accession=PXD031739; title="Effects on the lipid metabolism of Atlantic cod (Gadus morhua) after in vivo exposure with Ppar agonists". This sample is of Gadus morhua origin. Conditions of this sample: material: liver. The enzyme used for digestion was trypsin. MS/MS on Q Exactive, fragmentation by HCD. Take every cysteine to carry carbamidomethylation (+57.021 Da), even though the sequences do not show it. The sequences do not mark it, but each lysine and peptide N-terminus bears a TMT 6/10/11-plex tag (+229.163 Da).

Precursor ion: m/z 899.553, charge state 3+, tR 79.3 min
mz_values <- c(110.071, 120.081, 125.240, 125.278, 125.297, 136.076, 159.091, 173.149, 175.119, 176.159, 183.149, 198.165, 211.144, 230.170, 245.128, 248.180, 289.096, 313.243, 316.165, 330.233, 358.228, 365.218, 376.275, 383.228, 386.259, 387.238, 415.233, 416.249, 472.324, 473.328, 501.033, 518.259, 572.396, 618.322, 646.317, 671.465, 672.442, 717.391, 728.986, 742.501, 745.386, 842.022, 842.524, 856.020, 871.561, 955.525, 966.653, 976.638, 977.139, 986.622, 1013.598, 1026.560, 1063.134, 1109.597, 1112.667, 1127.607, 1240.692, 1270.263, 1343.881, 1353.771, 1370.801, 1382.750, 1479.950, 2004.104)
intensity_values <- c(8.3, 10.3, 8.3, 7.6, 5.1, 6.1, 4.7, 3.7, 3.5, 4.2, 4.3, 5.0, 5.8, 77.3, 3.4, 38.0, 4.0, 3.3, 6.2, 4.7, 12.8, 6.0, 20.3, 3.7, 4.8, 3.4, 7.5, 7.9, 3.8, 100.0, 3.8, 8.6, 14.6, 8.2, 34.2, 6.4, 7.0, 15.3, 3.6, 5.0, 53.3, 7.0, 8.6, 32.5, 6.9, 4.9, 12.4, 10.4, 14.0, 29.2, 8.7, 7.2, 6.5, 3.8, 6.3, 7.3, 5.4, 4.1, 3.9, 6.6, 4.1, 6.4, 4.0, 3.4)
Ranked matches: {"QCQVPLATIIKPFAVVPK": "99%"}
Modifications: only the fixed ones; Elemental formula: C118[13C]12H217N26[15N]3O29S; Calculated monoisotopic mass: 2695.6431 Da; Matched intensity: 75%; Backbone bonds with an ion: 15 of 17; Protein's organism: Gadus morhua
Labelled peaks: y1 at 376.275, y2 at 473.328, y3 at 572.396, y4 at 671.465, y5 at 742.501, y7 at 986.622, y8 at 1343.881, y8^2 at 672.442, y9^2 at 728.986, y14^2 at 976.638, b1 at 358.228, b2 at 518.259, b3 at 646.317, b4 at 745.386, b6 at 955.525, b7 at 1026.560, b8 at 1127.607, b9 at 1240.692, b10 at 1353.771, b11^2 at 856.020, b14^2 at 1013.598, b15^2 at 1063.134, b16^2 at 1112.667, b8-H2O at 1109.597, a1 at 330.233, a3 at 618.322, a4 at 717.391, int PL-CO at 183.149, int PL at 211.144, int PF at 245.128, int CQ at 289.096, int PFA at 316.165, int PLAT at 383.228, int PFAV at 415.233, F immonium at 120.081, cleaved tag at 230.170, y14^2 M+1 at 977.139